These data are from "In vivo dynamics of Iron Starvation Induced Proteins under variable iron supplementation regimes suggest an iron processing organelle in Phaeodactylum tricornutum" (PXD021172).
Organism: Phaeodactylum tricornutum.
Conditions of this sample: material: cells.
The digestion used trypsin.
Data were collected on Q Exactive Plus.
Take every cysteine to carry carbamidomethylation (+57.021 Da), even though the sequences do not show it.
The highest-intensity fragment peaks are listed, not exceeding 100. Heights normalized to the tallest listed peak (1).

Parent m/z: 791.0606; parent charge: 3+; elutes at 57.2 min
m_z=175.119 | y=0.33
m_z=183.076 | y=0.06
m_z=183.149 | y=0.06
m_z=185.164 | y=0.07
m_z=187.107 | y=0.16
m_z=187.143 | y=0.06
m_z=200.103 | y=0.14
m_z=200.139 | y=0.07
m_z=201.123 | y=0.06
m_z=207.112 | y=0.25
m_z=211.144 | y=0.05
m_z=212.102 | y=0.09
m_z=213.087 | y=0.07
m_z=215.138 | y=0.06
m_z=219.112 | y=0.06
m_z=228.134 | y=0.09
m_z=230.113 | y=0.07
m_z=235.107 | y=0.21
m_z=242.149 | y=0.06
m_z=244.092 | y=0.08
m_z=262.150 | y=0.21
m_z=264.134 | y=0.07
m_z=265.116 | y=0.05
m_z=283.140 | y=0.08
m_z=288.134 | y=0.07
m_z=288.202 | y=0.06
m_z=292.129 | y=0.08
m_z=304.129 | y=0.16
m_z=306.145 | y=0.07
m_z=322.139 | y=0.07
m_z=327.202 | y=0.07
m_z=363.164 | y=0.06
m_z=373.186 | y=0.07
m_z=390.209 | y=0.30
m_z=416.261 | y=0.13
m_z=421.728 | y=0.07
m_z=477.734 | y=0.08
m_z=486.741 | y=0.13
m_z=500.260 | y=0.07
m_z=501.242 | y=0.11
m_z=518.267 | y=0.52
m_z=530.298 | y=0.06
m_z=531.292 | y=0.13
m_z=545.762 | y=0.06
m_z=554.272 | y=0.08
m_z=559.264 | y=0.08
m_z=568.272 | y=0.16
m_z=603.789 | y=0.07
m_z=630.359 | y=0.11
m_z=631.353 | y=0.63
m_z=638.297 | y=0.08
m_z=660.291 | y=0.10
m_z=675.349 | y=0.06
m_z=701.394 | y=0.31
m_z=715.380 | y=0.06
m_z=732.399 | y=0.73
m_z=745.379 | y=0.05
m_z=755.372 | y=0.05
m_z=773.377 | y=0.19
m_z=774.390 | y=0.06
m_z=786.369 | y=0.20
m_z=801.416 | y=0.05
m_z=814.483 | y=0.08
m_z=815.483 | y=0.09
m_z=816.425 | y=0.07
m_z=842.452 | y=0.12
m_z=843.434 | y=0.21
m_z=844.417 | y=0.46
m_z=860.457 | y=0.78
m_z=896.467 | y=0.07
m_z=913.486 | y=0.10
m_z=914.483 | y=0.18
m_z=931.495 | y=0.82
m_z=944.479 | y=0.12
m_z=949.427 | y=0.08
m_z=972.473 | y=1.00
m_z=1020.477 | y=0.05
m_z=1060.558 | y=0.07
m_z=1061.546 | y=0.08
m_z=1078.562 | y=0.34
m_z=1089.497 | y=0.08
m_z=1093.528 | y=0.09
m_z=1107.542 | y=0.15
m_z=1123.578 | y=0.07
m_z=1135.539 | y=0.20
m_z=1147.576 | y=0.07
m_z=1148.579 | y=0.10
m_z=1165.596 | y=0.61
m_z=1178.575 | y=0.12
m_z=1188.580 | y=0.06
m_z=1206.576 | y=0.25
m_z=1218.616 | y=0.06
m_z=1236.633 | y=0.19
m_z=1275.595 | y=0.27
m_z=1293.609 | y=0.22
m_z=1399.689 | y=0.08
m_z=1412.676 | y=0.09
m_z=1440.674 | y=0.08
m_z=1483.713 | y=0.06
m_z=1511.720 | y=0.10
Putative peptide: SVSDRDLAQYASFAQTLQQSR
How sure: confident
Calculated monoisotopic mass: 2370.1564 Da
Precursor error: +1.5 ppm
Cleavages seen: 16 of 20
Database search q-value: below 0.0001
Interpreted peaks:
175.119	y1
187.107	b2
187.143	internal TL-CO
200.103	internal AQ
207.112	internal YA-CO
212.102	internal QT-H2O
215.138	internal TL
219.112	internal FA
230.113	internal QT
235.107	internal YA
242.149	internal LQ
262.150	y2
264.134	b5-H2O++
288.134	internal ASF-H2O
292.129	internal QY
306.145	internal ASF
322.139	b6-NH3++
363.164	internal AQY
373.186	y3-NH3
390.209	y3
421.728	y7-H2O++
477.734	b9-H2O++
486.741	b9++
500.260	y4-H2O
501.242	y4-NH3
518.267	y4
559.264	b10-H2O++
568.272	b10++
603.789	b11++
631.353	y5
638.297	b12-H2O++
660.291	b6
732.399	y6
745.379	a7
755.372	b7-H2O
773.377	b7
816.425	a8
842.452	y7-H2O
843.434	y7-NH3
844.417	b8
860.457	y7
913.486	y8-H2O
931.495	y8
944.479	a9
972.473	b9
1060.558	y9-H2O
1078.562	y9
1107.542	a10
1135.539	b10
1147.576	y10-H2O
1148.579	y10-H2O M+1
1165.596	y10
1178.575	a11
1206.576	b11
1218.616	y11-H2O
1236.633	y11
1275.595	b12-H2O
1293.609	b12
1399.689	y12
1412.676	a13
1440.674	b13
1483.713	a14
1511.720	b14